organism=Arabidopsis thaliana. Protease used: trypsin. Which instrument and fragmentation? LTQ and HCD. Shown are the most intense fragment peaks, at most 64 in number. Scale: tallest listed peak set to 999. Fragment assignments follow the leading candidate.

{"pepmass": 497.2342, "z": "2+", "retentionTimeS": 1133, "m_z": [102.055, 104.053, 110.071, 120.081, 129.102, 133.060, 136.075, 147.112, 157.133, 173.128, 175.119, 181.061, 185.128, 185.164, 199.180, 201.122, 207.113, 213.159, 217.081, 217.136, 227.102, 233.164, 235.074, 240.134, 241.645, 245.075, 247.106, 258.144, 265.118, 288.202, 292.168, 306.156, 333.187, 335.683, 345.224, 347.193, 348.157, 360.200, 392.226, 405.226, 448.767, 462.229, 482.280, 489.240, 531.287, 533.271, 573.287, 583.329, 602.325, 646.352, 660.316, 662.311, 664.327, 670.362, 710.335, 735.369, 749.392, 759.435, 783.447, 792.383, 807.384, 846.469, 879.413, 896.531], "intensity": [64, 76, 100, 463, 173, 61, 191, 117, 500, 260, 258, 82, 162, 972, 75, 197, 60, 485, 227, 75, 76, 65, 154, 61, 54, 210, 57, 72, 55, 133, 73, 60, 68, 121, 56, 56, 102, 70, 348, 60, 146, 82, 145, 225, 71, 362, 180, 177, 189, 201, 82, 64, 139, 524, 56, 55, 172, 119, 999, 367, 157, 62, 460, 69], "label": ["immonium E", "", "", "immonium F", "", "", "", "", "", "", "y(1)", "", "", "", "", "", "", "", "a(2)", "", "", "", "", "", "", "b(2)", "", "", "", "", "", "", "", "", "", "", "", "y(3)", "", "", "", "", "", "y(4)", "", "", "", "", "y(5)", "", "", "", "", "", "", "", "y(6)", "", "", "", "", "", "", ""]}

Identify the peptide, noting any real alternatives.
DEFLENAR (firm, 98%)
Looks chimeric with: ISGAMQVMR, charge 2, m/z 496.75; its peaks: b(2) 201.122, b(3) 258.144, y(2) 306.156, y(3) 405.226, y(5) 664.327, y(7) 792.383, y(8) 879.413